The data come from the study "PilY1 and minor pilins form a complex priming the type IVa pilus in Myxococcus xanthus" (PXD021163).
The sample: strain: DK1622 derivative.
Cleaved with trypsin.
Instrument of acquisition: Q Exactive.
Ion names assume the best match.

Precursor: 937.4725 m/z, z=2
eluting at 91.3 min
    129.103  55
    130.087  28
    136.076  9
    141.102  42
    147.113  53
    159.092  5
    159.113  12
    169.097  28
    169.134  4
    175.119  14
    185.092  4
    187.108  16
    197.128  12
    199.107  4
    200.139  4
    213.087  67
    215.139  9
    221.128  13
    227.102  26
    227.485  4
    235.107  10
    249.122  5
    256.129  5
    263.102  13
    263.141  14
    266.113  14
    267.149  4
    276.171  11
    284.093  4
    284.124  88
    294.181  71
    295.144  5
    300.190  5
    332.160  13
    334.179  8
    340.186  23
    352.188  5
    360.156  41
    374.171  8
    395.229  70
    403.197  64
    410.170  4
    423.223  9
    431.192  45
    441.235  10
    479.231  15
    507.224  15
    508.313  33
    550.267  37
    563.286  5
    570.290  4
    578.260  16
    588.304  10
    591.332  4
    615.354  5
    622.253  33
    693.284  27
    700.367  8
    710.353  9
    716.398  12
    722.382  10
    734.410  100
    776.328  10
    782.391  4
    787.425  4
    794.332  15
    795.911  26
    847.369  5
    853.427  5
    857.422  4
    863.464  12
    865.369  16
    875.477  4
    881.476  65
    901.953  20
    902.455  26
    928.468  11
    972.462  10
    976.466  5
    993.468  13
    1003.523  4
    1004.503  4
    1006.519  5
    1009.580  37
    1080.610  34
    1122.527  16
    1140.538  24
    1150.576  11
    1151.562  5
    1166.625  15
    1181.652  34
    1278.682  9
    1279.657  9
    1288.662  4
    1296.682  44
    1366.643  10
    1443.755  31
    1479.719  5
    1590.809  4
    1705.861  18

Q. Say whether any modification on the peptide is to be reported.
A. No reportable modification.

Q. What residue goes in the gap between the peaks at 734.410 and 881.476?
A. A difference of 147.066 is observed; it matches phenylalanine (F), residue mass 147.068.

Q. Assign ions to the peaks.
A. 147.113 is y1 +K, 294.181 is y2 +F, 395.229 is y3 +T, 508.313 is y4 +I, 734.410 is y6 +PE, 881.476 is y7 +F, 1009.580 is y8 +K, 1080.610 is y9 +A, 1181.652 is y10 +T, 591.332 is y10(2+), 1296.682 is y11 +D, 1443.755 is y12 +F, 722.382 is y12(2+), 1590.809 is y13 +F, 795.911 is y13(2+), 1705.861 is y14 +D, 853.427 is y14(2+), 901.953 is y15(2+) +P, 169.097 is b2 +AP, 284.124 is b3 +D, 431.192 is b4 +F, 578.260 is b5 +F, 693.284 is b6 +D, 794.332 is b7 +T, 865.369 is b8 +A, 993.468 is b9 +K, 1140.538 is b10 +F, 1366.643 is b12 +PE, 1479.719 is b13 +I, 129.103 is y1-H2O, 130.087 is y1-NH3, 276.171 is y2-H2O, 716.398 is y6-H2O, 863.464 is y7-H2O, 1278.682 is y11-H2O, 1279.657 is y11-NH3, 266.113 is b3-H2O, 776.328 is b7-H2O, 847.369 is b8-H2O, 1122.527 is b10-H2O, 141.102 is a2, 256.129 is a3, 403.197 is a4, 550.267 is a5, 928.468 is precursor-H2O(2+), 185.092 is int(PD-CO), 197.128 is int(IT-H2O), 199.107 is int(PE-CO), 200.139 is int(AK), 213.087 is int(PD), 215.139 is int(IT), 221.128 is int(TF-CO), 227.102 is int(PE), 235.107 is int(DF-CO), 249.122 is int(TF), 263.102 is int(DF), 267.149 is int(FF-CO), 295.144 is int(FF), 340.186 is int(PEI), 360.156 is int(PDF), 374.171 is int(FPE), 410.170 is int(DFF), 441.235 is int(PEIT), 507.224 is int(PDFF), 588.304 is int(PEITF), 622.253 is int(PDFFD), 902.455 is y15(2+) isotope

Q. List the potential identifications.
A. APDFFDTAKFPEITFK
Match confidence: 99%
Runners-up: none found

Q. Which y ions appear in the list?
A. y1, y2, y3, y4, y6, y7, y8, y9, y10, y11, y12, y13, y14 and y15.

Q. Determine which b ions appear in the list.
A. b2, b3, b4, b5, b6, b7, b8, b9, b10, b12 and b13.